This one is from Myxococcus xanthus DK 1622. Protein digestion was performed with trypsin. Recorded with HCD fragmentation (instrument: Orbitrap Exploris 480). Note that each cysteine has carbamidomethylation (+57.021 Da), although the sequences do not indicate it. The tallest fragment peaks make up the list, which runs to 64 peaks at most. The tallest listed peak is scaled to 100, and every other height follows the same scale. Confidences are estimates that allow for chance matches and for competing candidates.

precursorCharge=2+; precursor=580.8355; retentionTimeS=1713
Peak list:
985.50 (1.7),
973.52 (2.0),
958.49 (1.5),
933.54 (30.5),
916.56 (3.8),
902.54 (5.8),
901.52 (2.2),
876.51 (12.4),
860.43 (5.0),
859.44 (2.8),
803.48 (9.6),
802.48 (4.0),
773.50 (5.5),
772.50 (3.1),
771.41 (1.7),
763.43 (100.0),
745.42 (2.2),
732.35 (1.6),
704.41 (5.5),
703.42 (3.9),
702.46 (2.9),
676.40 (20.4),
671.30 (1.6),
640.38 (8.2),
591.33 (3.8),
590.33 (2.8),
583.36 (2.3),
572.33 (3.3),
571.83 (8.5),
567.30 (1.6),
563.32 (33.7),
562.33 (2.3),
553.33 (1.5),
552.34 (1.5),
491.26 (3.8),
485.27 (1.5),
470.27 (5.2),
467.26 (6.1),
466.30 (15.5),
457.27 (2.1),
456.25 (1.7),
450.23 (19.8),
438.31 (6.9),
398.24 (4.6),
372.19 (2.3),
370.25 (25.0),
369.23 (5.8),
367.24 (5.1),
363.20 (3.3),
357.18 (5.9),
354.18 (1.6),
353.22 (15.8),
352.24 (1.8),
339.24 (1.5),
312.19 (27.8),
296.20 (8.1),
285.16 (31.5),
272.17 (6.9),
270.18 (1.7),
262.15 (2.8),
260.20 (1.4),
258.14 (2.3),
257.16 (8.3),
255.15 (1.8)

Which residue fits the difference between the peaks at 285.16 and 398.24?
Gap: 113.08 | Match: leucine or isoleucine (L/I) | Residue mass: 113.08

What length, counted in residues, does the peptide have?
It contains 12 residues.

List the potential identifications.
GGLGISILSTSR, probability 0.99

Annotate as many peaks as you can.
257.16 a4 | 258.14 int GIS | 262.15 y2 | 285.16 b4 | 363.20 y3 | 370.25 a5 | 398.24 b5 | 450.23 y4 | 485.27 b6 | 563.32 y5 | 571.83 p-H2O++ | 572.33 p-NH3++ | 676.40 y6 | 745.42 y7-H2O | 763.43 y7 | 876.51 y8 | 933.54 y9